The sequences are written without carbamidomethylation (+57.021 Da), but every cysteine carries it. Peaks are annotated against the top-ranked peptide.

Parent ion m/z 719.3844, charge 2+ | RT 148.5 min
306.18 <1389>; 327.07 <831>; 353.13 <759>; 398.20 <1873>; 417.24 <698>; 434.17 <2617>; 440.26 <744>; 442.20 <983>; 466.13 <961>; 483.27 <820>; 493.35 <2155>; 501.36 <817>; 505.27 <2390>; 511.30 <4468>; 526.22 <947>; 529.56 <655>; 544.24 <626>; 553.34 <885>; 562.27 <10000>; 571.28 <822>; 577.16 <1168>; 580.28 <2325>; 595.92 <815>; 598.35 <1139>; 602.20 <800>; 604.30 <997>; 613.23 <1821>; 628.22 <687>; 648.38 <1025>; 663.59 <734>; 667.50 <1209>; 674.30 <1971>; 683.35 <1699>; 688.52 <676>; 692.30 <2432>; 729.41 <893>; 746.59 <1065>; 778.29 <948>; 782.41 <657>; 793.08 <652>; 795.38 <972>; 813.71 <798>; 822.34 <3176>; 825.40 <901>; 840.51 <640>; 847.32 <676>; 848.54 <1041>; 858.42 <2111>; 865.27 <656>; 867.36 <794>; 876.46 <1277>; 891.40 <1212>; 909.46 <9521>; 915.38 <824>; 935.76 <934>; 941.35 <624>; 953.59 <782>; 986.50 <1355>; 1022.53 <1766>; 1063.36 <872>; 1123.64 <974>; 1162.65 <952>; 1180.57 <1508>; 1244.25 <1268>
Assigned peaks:
306.18: y2
398.20: b5-H2O
417.24: y3-NH3
434.17: y3
501.36: a6
505.27: y4
511.30: b6-H2O
544.24: y5-H2O
562.27: y5
598.35: b7-H2O
692.30: y6-NH3
729.41: b8
822.34: y7
858.42: b9-H2O
876.46: b9
891.40: y8-H2O
909.46: y8
986.50: b11-H2O
1022.53: y9
1123.64: y10
1180.57: y11
Call: TGVGTISLFGAQMR (prob. 99%)
Theoretical neutral mass: 1436.7446 Da; Error: +6.7 ppm; Bonds covered: 10 of 13; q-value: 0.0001

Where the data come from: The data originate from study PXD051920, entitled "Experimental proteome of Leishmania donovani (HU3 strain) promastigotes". In terms of species, the sample is from Leishmania donovani. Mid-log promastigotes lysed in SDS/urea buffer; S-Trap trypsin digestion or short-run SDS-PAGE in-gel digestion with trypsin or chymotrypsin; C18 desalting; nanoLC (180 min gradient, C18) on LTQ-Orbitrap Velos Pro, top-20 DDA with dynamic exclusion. Experimental condition: strain: HU3; material: promastigote cells; time: mid-logarithmic growth phase; medium: RPMI with 10% fetal bovine serum and hemin. The sample was digested using trypsin. Recorded on LTQ Orbitrap Velos. Fragment tolerance: 0.5 m/z.